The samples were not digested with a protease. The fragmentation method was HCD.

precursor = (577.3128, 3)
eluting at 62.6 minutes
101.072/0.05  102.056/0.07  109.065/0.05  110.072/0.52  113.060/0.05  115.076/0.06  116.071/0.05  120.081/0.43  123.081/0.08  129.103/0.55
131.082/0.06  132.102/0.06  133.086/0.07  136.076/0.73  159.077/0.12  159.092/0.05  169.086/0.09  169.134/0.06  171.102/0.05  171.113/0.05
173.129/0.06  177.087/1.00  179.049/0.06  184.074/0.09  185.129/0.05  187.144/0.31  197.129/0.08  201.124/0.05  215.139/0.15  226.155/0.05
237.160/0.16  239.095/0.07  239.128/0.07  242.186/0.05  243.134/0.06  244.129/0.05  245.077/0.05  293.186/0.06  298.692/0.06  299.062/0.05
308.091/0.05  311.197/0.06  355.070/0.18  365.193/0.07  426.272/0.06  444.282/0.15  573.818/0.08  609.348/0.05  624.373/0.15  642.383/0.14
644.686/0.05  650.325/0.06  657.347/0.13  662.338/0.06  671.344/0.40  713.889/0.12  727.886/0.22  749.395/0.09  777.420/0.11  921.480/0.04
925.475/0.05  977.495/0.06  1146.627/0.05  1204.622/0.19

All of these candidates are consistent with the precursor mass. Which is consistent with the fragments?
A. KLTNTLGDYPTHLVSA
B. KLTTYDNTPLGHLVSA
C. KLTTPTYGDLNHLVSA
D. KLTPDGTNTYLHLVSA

It is C, KLTTPTYGDLNHLVSA. b and y ion matches: 6 for A, 7 for B, 10 for C and 6 for D.

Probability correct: 0.99
Ions assigned: 110.07 Imm-H; 136.08 Imm-Y; 159.08 y2-H2O+; 177.09 y2+; 187.14 int. LT-CO; 197.13 int. LT-H2O; 215.14 int. LT; 242.19 b2+; 365.19 int. LNH; 426.27 b4-H2O+; 444.28 b4+; 624.37 b6-H2O+; 642.38 b6+; 662.34 b12-H2O++; 671.34 b12++; 727.89 b13++; 777.42 b14++; 925.48 y9+; 977.50 b9+; 1204.62 b11+